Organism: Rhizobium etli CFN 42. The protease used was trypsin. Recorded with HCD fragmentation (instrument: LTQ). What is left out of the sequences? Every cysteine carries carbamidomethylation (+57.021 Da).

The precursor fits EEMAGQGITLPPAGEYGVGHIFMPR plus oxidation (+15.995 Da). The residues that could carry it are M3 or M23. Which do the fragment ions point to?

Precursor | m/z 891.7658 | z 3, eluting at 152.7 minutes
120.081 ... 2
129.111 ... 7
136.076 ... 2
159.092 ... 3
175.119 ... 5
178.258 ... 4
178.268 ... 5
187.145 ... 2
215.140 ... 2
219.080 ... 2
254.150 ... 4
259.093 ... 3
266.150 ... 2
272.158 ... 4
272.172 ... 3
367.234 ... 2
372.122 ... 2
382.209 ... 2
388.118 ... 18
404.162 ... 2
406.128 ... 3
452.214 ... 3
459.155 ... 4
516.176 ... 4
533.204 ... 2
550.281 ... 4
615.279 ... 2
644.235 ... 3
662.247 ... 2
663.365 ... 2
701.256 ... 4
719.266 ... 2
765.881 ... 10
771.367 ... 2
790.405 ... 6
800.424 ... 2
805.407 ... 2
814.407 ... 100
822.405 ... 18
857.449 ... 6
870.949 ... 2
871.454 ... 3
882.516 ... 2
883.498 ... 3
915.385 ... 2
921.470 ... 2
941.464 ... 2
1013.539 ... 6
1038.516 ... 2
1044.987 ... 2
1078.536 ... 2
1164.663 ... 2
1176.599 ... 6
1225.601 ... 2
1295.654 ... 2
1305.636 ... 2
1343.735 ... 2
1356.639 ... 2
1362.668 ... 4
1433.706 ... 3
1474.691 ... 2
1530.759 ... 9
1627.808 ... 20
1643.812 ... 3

Result: site M3, EEM[Oxidation]AGQGITLPPAGEYGVGHIFMPR. The signal assigned to y14²⁺ at 765.881, y15²⁺ at 814.407 and y15 at 1627.808 is compatible with M3 and not with M23.

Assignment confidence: 0.99
Fragment assignments:
- 175.12: y1
- 272.17: y2
- 550.28: y4
- 663.37: y5
- 800.42: y6
- 857.45: y7
- 1013.54: y9
- 1176.60: y10
- 1305.64: y11
- 1362.67: y12
- 1433.71: y13
- 1530.76: y14
- 765.88: y14²⁺
- 1627.81: y15
- 814.41: y15²⁺
- 870.95: y16²⁺
- 921.47: y17²⁺
- 259.09: b2
- 406.13: b3
- 662.25: b6
- 719.27: b7
- 805.41: y15-H2O²⁺
- 388.12: b3-H2O
- 459.16: b4-H2O
- 516.18: b5-H2O
- 644.24: b6-H2O
- 701.26: b7-H2O
- 915.39: b9-H2O
- 187.15: IT-CO internal
- 215.14: IT internal
- 219.08: M[Oxidation]A internal
- 266.15: PPA internal
- 404.16: M[Oxidation]AGQ internal
- 452.21: PPAGE internal
- 615.28: PPAGEY internal
- 120.08: F immonium
- 136.08: Y immonium
- 871.45: y16²⁺ iso1